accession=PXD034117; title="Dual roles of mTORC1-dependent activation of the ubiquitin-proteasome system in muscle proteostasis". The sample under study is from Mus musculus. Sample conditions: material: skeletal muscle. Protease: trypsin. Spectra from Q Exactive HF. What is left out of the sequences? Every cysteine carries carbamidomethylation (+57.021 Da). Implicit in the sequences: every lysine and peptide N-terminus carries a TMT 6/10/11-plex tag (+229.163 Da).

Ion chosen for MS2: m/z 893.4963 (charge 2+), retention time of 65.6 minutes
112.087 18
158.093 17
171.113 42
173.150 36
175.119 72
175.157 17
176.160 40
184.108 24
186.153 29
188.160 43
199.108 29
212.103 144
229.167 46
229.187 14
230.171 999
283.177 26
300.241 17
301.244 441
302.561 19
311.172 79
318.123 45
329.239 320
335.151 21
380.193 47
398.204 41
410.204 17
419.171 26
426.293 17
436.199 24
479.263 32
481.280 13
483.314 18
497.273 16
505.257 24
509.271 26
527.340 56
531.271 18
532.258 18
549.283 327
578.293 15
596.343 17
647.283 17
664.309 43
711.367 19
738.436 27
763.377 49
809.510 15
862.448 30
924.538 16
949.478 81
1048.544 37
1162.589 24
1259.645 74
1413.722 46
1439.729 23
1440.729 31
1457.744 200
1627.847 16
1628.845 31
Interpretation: VPTPNVSVVDLTCR, secure
Elemental formula: C74[13C]4H133N20[15N]O24S
Theoretical neutral mass: 1784.9658 Da
Precursor error: +6.9 ppm
Intensity explained: 86%
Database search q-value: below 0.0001
Measured neutral mass: 1784.978 Da
Stretches of unproven order: none
Fragment annotation: 112.09 -> imm R-NH3, 158.09 -> y1-NH3, 171.11 -> internal-PT-CO, 175.12 -> y1, 184.11 -> internal-PN-CO, 199.11 -> internal-PT, 212.10 -> internal-PN, 230.17 -> tag ion, 301.24 -> a1, 311.17 -> internal-PNV, 318.12 -> y2-NH3, 329.24 -> b1, 335.15 -> y2, 398.20 -> internal-PNVS, 410.20 -> internal-PTPN, 419.17 -> y3-NH3, 426.29 -> b2, 436.20 -> y3, 497.27 -> internal-PNVSV, 509.27 -> internal-PTPNV, 527.34 -> b3, 531.27 -> y4-H2O, 532.26 -> y4-NH3, 549.28 -> y4, 596.34 -> internal-PNVSVV, 647.28 -> y5-NH3, 664.31 -> y5, 738.44 -> b5, 763.38 -> y6, 862.45 -> y7, 924.54 -> b7, 949.48 -> y8, 1048.54 -> y9, 1162.59 -> y10, 1259.65 -> y11, 1439.73 -> y13-H2O, 1440.73 -> y13-NH3, 1457.74 -> y13